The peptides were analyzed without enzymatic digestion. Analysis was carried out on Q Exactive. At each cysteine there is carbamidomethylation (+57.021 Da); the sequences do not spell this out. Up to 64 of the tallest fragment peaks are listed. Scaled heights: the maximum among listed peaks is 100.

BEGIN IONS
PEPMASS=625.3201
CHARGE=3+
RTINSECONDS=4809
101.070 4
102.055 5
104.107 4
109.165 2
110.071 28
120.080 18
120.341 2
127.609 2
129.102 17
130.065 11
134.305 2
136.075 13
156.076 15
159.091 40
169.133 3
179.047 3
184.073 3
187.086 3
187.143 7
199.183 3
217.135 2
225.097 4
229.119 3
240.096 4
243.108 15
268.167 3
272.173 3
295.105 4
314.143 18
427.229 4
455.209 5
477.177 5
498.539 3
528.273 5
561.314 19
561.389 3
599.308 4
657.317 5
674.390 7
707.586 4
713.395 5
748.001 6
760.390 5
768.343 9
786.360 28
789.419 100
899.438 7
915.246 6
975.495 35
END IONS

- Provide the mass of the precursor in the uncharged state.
  The value is 1872.938 Da, the product of (m/z − 1.00728) and 3.

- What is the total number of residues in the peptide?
  It contains 16 residues.

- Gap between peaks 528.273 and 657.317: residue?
  A gap of 129.044 fits glutamate (E), residue mass 129.043.

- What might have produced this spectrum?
  RVSAFIDWIEETIASH
Posterior probability: 99%

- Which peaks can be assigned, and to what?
  156.076	y1
243.108	y2
314.143	y3
427.229	y4
528.273	y5
657.317	y6
786.360	y7
899.438	y8
561.314	b5
674.390	b6
789.419	b7
975.495	b8
225.097	y2-18
768.343	y7-18
120.080	b2-17(2+)
229.119	int(ID)
102.055	immonium E
110.071	immonium H
159.091	immonium W

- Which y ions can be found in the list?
  y1, y2, y3, y4, y5, y6, y7 and y8.

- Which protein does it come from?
  Chymotrypsin-like elastase family member 3A (CELA3A, P09093, Homo sapiens), residues 255 to 270 (not unique: other genes encoding it, 1).